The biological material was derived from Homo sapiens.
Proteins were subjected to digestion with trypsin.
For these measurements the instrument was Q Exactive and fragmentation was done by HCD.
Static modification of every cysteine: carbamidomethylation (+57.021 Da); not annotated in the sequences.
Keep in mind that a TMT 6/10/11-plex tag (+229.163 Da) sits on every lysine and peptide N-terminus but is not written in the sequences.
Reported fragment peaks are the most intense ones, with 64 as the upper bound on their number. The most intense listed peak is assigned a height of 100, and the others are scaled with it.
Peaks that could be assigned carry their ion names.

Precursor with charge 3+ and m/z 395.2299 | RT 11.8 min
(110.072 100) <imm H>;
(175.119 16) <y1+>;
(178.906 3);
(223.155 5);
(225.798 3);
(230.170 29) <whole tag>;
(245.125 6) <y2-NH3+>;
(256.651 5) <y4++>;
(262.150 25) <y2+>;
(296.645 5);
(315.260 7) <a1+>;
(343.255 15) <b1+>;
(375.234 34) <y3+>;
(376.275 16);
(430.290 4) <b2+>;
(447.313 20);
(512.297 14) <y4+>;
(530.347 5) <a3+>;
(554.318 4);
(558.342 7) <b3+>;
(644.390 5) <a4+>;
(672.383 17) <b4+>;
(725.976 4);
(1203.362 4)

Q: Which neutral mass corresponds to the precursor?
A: The neutral mass is 1182.668 Da, from (m/z − 1.00728) × 3.

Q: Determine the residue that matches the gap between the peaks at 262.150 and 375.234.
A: The two peaks differ by 113.084; this matches leucine or isoleucine (L/I), residue mass 113.084.

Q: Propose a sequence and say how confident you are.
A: {"LSQNHISR": "99%"}

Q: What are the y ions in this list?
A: y1, y2, y3 and y4.

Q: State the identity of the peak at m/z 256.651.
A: The signal at m/z 256.651 corresponds to y4++, namely the last 4 residues (HISR), charge 2+.

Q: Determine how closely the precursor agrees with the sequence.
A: theoretical_mz=395.2297; error=+0.6 ppm.